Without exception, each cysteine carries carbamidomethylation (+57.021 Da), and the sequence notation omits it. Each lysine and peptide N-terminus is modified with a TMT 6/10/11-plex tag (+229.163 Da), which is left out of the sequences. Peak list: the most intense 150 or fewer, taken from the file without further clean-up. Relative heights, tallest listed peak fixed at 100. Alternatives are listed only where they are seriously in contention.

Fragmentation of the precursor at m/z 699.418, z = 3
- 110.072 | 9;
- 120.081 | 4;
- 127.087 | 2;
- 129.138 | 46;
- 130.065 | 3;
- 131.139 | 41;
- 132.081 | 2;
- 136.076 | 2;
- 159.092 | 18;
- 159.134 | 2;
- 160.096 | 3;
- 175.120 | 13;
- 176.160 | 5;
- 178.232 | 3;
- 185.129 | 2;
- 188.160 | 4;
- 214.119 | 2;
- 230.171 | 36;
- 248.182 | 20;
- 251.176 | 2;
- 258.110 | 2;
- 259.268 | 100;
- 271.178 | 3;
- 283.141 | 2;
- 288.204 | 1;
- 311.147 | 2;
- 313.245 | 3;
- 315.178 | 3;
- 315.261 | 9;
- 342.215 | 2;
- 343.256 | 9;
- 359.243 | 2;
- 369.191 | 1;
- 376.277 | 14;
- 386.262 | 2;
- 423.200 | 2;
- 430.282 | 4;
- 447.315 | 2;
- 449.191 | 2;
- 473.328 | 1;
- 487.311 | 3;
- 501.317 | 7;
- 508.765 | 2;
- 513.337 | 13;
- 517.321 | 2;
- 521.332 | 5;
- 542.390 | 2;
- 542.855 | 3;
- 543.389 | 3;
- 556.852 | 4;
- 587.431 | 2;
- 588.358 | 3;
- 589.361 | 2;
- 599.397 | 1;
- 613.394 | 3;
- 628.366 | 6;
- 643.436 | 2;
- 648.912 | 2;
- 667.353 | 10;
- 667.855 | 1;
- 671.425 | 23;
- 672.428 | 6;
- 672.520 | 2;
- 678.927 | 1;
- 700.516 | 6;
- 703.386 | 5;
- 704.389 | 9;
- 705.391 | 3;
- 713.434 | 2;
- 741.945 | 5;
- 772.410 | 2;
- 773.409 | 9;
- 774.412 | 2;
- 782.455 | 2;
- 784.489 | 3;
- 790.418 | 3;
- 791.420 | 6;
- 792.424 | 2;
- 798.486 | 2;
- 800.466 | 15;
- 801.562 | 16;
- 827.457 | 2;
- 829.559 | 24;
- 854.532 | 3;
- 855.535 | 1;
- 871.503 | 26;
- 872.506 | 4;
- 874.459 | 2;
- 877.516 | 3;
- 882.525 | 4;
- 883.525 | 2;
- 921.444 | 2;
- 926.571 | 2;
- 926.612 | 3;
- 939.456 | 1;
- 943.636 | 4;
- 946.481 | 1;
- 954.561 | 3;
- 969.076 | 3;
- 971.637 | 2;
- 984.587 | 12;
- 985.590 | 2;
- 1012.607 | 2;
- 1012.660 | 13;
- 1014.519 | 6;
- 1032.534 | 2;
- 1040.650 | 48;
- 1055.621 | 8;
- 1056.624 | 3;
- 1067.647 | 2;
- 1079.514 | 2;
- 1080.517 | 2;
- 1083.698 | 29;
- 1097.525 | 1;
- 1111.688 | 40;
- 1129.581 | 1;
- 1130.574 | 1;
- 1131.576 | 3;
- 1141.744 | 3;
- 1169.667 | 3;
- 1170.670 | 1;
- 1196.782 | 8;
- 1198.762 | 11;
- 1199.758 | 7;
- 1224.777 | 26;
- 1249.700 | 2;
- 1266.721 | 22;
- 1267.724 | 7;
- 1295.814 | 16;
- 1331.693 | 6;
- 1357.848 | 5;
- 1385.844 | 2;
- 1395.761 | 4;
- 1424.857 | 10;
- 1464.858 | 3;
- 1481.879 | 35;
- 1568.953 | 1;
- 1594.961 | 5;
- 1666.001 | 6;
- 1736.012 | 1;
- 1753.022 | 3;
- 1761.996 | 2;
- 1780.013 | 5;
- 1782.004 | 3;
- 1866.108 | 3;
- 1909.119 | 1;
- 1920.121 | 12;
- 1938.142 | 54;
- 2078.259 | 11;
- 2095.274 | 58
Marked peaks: 2095.274: parent, 1040.650: b(5), 129.138: reporter, 131.139: reporter, 1111.688: b(6), 230.171: cleaved tag, 1481.879: b(10), 1083.698: a(6), 871.503: y(9), 1224.777: b(7), 829.559: b(3), 671.425: y(7), 1266.721: y(13), 801.562: a(3), 1295.814: b(8), 800.466: y(8), 175.120: y(1), 1012.660: a(5), 984.587: y(10), 1424.857: b(9), 343.256: b(1), 315.261: a(1), 1055.621: y(11), 1196.782: a(7), 1267.724: y(13) isotope, 501.317: y(5), 1666.001: b(12), 672.428: y(7) isotope, 1594.961: b(11), 430.282: y(4), 872.506: y(9) isotope, 1395.761: y(14), 1753.022: y(15), 1464.858: b(10)-NH3, 1169.667: y(12), 271.178: y(2)-NH3, 1056.624: y(11) isotope, 926.612: b(4), 214.119: internal-AAA, 672.520: a(2), 782.455: y(8)-H2O, 985.590: y(10) isotope, 1249.700: y(13)-NH3, 283.141: internal-PNA, 359.243: y(3), 258.110: internal-AEG, 342.215: y(3)-NH3, 1170.670: y(12) isotope, 288.204: y(2), 1736.012: y(15)-NH3
Candidates, best first:
1) IKEPNALAEGIAAALR as its M+1 isotope, probable
Mods: only the fixed ones
Theoretical neutral mass: 2094.2567 Da
Intensity explained: 56%
Protein's organism: Bacillus subtilis
Precursor neutral mass: 2095.232 Da (M+1 peak)
Residues whose order the peaks leave open: none

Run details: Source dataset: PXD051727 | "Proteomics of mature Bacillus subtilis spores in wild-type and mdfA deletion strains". The sample material stems from Bacillus subtilis PY79. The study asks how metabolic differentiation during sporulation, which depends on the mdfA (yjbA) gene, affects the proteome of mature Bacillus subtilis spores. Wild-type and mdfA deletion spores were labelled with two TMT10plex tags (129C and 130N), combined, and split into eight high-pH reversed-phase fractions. Proteins were digested with trypsin. What were the spectra measured on? Orbitrap Fusion.